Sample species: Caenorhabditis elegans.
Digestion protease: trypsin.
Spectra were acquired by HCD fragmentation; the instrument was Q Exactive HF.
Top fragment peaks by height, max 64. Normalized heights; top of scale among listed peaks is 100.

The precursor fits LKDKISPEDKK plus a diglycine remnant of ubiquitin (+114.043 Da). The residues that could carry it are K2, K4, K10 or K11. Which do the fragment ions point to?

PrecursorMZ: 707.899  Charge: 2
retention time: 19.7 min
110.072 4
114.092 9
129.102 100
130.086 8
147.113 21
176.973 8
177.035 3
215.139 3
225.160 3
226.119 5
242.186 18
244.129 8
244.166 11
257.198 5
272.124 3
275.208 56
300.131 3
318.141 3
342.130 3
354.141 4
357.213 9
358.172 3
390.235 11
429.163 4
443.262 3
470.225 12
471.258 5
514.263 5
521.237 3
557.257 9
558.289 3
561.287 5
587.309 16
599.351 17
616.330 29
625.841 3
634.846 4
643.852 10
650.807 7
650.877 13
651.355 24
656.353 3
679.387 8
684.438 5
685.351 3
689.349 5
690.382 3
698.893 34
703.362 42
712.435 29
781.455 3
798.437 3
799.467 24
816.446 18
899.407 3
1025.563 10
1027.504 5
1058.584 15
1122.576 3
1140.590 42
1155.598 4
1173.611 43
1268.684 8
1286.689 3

The modification is placed on K4, which gives LKDK(+114.04)ISPEDKK. There is a fit between b2 at 242.186, y9²⁺ at 587.309 and y9 at 1173.611 and K4, and none between b2 at 242.186, y9²⁺ at 587.309 and y9 at 1173.611 and K2. Putting the modification on K4 matches y2 at 275.208, y6 at 703.362 and b9 at 1140.590; putting it on K10 does not. ion(s): y2 at 275.208, y6 at 703.362 and b9 at 1140.590 | fits: K4 | does not fit: K11.

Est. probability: 0.99
Peak annotations:
ion	m/z
y1 +K	147.113
y2 +K	275.208
y3 +D	390.235
y5 +PE	616.330
y6 +S	703.362
y7 +I	816.446
y8 +K(+114.04)	1058.584
y9 +D	1173.611
y9²⁺	587.309
y10²⁺ +K	651.355
b2 +LK	242.186
b3 +D	357.213
b4 +K(+114.04)	599.351
b5 +I	712.435
b6 +S	799.467
b8 +PE	1025.563
b9 +D	1140.590
b10 +K	1268.684
b10²⁺	634.846
y1-H2O	129.102
y1-NH3	130.086
y2-H2O	257.198
y6-H2O	685.351
y7-H2O	798.437
y9-H2O	1155.598
b2-NH3	225.160
b6-H2O	781.455
b9-H2O	1122.576
b10-H2O²⁺	625.841
a5	684.438
precursor-H2O²⁺	698.893
internal KD	244.129
internal PED	342.130
internal DK(+114.04)	358.172
internal SPED	429.163
internal K(+114.04)IS	443.262
internal PEDK	470.225
internal DK(+114.04)I	471.258
internal DK(+114.04)IS	558.289